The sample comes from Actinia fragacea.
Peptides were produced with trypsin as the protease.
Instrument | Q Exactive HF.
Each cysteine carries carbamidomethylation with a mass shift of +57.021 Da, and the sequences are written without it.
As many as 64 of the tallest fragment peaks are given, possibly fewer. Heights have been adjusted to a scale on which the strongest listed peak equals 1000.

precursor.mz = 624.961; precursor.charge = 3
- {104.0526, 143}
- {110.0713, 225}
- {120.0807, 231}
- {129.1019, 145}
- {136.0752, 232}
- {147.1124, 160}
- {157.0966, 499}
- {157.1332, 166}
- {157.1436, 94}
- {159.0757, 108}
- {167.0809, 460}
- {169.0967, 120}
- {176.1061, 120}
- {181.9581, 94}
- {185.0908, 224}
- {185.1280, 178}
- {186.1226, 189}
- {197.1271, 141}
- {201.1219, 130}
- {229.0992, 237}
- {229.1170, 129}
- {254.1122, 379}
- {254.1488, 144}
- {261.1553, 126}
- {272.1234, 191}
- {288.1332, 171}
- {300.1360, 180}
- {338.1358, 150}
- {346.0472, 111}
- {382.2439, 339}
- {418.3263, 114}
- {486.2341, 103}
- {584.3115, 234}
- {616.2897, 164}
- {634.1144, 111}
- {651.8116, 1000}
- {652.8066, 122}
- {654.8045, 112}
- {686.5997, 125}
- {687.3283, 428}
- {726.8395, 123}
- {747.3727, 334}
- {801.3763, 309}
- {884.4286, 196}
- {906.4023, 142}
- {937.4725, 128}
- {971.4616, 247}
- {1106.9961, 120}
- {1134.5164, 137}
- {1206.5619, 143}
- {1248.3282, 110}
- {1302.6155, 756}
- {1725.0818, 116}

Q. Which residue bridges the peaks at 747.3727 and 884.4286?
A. Observed difference: 137.0559. Matching residue: histidine (H). Residue mass: 137.0589.

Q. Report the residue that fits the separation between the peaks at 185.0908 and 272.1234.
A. For a gap of 87.0326, the match is serine (S), with residue mass 87.0320.

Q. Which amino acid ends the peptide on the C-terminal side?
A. Arginine [R].

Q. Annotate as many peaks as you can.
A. [(104.0526, "imm M"), (110.0713, "imm H"), (136.0752, "imm Y"), (157.0966, "a2"), (159.0757, "internal TG"), (167.0809, "b2-H2O"), (169.0967, "internal AP"), (185.0908, "b2"), (229.0992, "internal PM"), (254.1122, "b3-H2O"), (272.1234, "b3"), (300.1360, "internal PMA"), (486.2341, "y9++"), (584.3115, "y6"), (651.8116, "y12++"), (687.3283, "y13++"), (747.3727, "y7"), (801.3763, "y15++"), (884.4286, "y8"), (971.4616, "y9"), (1134.5164, "y10"), (1302.6155, "y12")]

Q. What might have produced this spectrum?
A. PSSPMAPAYSHYTGGPPR (99%)

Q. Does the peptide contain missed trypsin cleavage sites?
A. No.

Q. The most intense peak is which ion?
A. Identity of m/z 651.8116: y12++ - the last 12 residues (PAYSHYTGGPPR), charge 2+.

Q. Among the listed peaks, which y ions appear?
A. y6, y7, y8, y9, y10, y12, y13 and y15.

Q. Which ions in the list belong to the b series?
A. b2 and b3.